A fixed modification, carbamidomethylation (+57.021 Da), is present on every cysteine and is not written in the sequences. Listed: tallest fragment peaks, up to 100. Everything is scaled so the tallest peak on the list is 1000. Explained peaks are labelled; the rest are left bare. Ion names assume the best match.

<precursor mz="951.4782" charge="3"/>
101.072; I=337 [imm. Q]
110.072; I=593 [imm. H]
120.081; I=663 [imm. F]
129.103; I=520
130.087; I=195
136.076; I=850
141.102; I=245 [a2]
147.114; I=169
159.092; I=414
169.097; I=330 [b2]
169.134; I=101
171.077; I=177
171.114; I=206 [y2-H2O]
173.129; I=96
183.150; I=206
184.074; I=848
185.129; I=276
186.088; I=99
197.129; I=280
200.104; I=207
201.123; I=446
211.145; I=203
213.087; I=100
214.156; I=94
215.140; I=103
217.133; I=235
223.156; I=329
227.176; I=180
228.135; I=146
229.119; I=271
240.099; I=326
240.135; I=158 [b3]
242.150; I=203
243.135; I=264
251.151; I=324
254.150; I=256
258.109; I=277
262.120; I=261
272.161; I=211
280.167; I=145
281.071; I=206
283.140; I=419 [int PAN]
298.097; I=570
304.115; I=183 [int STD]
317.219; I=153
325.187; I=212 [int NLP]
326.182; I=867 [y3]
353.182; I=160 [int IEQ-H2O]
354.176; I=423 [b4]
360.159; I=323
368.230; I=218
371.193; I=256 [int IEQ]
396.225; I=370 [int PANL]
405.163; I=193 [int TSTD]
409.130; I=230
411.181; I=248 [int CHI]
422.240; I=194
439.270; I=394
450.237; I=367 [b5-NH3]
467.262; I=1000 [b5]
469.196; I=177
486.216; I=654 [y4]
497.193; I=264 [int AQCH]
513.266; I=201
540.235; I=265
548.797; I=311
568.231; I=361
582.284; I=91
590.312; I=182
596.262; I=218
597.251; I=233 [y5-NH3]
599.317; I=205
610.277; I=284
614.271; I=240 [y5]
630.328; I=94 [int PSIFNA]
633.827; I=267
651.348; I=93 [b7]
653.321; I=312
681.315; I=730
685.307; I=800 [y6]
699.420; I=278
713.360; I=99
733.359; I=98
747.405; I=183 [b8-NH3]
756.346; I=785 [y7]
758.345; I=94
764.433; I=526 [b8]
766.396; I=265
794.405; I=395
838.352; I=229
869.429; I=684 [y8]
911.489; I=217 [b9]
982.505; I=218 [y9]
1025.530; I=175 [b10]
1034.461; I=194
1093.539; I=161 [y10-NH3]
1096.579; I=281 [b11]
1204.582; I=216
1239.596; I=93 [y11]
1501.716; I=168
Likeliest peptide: APANLPSIFNATSTDIEQLLAAQCHIG (confident, 99%)
Modified residues: only the fixed ones
Formula: C124H198N34O41S
Precursor error: -1.6 ppm
Matched intensity: 44%
Bonds covered: 17 of 26
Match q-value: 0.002
Protein: Small ribosomal subunit protein uS11 (rps-0, Q01291)
Protein's organism: Neurospora crassa
Cleavage: one end was not made by the enzyme

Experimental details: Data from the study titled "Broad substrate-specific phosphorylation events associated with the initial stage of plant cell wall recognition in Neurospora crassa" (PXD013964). The sample analysed here came from Neurospora crassa. Recorded for this sample: strain: FGSC 2489; genotype: wild type; medium: Vogel's salts, pre-grown on 2% sucrose; treatment: D-galacturonic acid + L-rhamnose; dose: 1 mM each; time: 2 minute. The sample was digested using trypsin. The mass spectrometer was Q Exactive.